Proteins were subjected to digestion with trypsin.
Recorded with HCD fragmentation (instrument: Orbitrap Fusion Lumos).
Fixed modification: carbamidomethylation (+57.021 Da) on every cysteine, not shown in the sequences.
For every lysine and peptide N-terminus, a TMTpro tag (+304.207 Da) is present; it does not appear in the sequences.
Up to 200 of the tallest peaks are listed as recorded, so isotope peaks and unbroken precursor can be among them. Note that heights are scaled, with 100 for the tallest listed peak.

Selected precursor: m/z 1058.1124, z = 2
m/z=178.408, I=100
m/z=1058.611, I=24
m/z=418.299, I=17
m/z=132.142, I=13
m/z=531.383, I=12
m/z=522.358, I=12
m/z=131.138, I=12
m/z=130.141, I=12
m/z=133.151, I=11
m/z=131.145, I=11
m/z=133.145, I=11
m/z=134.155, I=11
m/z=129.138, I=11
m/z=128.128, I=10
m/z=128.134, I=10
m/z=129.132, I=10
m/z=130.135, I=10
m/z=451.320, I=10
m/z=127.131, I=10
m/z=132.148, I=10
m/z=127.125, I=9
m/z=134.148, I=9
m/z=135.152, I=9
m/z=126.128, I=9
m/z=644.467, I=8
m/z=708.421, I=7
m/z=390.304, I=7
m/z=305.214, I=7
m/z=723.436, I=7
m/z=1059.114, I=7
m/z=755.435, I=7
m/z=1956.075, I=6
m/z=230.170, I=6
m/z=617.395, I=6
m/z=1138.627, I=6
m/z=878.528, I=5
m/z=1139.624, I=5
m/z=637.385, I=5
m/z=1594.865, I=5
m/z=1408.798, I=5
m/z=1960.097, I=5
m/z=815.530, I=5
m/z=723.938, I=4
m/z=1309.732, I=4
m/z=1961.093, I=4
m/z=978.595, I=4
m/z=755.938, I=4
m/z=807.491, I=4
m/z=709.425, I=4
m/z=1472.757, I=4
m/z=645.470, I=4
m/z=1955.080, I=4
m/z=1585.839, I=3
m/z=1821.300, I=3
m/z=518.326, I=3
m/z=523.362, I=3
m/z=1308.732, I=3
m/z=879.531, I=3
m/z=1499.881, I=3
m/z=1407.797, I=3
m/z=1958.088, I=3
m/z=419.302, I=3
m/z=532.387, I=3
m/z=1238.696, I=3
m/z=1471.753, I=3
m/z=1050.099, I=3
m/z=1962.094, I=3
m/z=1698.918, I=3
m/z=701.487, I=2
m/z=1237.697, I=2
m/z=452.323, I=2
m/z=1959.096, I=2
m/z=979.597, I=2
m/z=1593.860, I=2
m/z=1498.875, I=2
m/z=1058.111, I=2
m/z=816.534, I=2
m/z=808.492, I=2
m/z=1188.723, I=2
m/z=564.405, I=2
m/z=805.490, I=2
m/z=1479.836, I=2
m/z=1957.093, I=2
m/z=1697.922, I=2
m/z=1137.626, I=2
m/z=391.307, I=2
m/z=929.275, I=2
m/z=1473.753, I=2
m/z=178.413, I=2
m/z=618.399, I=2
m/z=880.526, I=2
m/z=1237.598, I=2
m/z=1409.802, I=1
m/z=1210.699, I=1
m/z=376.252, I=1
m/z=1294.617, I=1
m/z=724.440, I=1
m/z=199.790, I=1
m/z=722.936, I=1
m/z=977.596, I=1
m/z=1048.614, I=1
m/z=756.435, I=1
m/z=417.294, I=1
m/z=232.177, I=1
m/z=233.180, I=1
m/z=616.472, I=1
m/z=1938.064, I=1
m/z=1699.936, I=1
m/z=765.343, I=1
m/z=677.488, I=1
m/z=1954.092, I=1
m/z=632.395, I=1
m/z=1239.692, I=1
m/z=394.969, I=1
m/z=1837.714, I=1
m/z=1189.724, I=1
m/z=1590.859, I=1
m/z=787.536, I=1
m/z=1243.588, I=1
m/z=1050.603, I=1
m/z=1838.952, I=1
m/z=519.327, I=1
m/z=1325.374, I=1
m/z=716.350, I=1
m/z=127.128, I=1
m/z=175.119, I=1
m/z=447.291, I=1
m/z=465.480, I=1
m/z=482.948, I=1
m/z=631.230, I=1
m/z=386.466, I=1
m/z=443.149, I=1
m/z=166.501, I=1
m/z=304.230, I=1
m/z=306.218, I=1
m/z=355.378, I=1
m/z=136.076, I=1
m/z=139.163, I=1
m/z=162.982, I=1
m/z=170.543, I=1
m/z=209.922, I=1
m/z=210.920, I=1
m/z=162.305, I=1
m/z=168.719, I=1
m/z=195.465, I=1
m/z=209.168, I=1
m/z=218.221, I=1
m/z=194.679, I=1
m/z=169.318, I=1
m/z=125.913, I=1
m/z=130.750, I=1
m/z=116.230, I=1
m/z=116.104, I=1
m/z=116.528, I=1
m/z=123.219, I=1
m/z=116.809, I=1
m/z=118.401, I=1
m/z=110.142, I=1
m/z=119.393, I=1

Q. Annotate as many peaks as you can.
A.
451.32 y1
522.36 y2
637.39 y3
708.42 y4
807.49 y5
878.53 y6
977.60 y7
1137.63 y8
1471.75 y11
1697.92 y13
418.30 b1
531.38 b2
644.47 b3
701.49 b4
815.53 b5
978.60 b6
1138.63 b7
1237.70 b8
1308.73 b9
1407.80 b10
1593.86 b12
390.30 a1
616.47 a3
787.54 a5
1058.11 precursor++
136.08 imm. Y
305.21 tag ion
126.13 tag reporter
127.13 tag reporter
127.13 tag reporter
127.13 tag reporter
128.13 tag reporter
128.13 tag reporter
129.13 tag reporter
129.14 tag reporter
130.14 tag reporter
130.14 tag reporter
131.14 tag reporter
131.15 tag reporter
132.14 tag reporter
132.15 tag reporter
133.15 tag reporter
133.15 tag reporter
134.15 tag reporter
134.16 tag reporter
135.15 tag reporter
306.22 tag ion 13C
391.31 a1 13C
419.30 b1 13C
452.32 y1 13C
523.36 y2 13C
532.39 b2 13C
645.47 b3 13C
709.43 y4 13C
808.49 y5 13C
816.53 b5 13C
879.53 y6 13C
979.60 b6 13C
1139.62 b7 13C
1238.70 b8 13C
1239.69 b8 13C2
1309.73 b9 13C
1408.80 b10 13C
1409.80 b10 13C2
1472.76 y11 13C
1473.75 y11 13C2
1698.92 y13 13C

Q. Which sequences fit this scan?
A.
1) ILLGNYCVAVADAK [confident]